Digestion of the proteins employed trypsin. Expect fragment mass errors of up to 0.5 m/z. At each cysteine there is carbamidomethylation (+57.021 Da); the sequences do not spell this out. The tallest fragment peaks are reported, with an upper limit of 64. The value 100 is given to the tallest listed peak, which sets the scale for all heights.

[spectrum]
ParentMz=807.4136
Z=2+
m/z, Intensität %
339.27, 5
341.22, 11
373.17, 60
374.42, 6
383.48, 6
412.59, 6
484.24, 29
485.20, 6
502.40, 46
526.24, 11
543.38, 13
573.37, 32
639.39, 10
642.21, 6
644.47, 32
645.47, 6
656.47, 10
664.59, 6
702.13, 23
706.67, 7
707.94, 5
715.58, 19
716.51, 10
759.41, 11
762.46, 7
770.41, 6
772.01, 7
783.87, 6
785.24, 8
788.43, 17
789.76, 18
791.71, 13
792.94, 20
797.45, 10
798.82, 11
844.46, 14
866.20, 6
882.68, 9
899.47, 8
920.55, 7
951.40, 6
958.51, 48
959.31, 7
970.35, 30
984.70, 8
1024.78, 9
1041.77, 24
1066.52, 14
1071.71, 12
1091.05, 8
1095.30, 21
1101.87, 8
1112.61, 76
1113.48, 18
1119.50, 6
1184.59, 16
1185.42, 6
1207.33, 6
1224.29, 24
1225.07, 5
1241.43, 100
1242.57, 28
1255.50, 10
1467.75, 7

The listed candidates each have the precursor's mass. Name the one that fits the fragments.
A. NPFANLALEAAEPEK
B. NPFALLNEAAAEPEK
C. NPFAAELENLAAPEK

B, namely NPFALLNEAAAEPEK.

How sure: 99%
Annotated peaks:
373.17 y3
502.40 y4
573.37 y5
644.47 y6
715.58 y7
844.46 y8
958.51 y9
1071.71 y10
1184.59 y11
1255.50 y12
702.13 y13^2
543.38 b5
656.47 b6
770.41 b7
899.47 b8
970.35 b9
1041.77 b10
1112.61 b11
1241.43 b12
1467.75 b14
484.24 y4-H2O
341.22 b3-H2O
526.24 b5-NH3
639.39 b6-NH3
798.82 precursor-H2O^2
645.47 y6 13C
716.51 y7 13C
1113.48 b11 13C
1185.42 y11 13C
1242.57 b12 13C